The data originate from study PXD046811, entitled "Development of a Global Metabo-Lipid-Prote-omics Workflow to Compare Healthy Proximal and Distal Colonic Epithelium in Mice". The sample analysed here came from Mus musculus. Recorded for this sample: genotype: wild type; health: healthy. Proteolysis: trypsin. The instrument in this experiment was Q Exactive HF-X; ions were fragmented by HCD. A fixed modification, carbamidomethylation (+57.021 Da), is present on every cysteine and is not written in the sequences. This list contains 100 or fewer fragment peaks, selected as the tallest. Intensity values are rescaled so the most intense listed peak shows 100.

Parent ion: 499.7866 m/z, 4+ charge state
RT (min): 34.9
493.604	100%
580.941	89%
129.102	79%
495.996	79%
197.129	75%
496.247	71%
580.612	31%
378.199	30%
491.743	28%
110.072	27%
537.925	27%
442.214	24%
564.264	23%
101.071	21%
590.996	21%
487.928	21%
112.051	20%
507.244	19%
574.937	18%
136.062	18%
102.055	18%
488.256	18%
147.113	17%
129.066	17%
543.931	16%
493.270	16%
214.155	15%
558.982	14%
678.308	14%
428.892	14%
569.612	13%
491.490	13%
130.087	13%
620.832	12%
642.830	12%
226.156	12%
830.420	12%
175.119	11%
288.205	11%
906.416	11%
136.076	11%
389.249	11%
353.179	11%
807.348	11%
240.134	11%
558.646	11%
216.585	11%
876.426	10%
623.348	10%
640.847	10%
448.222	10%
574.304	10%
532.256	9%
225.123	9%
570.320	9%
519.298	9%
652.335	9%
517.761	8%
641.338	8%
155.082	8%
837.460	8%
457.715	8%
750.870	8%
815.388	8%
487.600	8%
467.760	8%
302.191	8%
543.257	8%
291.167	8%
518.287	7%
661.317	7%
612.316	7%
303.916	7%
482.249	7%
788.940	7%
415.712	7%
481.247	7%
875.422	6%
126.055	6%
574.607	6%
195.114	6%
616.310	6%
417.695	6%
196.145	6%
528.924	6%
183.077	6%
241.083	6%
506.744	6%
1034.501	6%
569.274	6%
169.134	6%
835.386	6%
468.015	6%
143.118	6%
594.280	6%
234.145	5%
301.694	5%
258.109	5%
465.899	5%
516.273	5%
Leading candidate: KPPPPAKGPAPKPDLSAAEK
Confidence: very likely, 90%
PTMs: none
Formula: C91H150N24O26
Calculated monoisotopic mass: 1995.1153 Da
Precursor mass error: +1.0 ppm
Intensity explained: 16%
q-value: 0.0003
Source protein: CD2-associated protein (Cd2ap, Q9JLQ0)
Location: 340-359
Protein's organism: Mus musculus
Observed mass: 1995.117 Da
Ions assigned:
102.055	immonium E
129.102	y1-H2O
130.087	y1-NH3
147.113	y1
226.156	b2
415.712	y8++
467.760	y19++++
468.015	y19++++ isotope
558.646	y17+++
558.982	y17+++ isotope
590.996	y18+++
623.348	y19+++
640.847	y13++
788.940	y16++
830.420	y8
837.460	y17++
Looks chimeric with: QIQESEHIKVENGESGSK (4+), giving y2 234.145, y3 291.167, y4 378.199, y5 507.244, y6 564.264, y7 678.308, y8 807.348, y9 906.416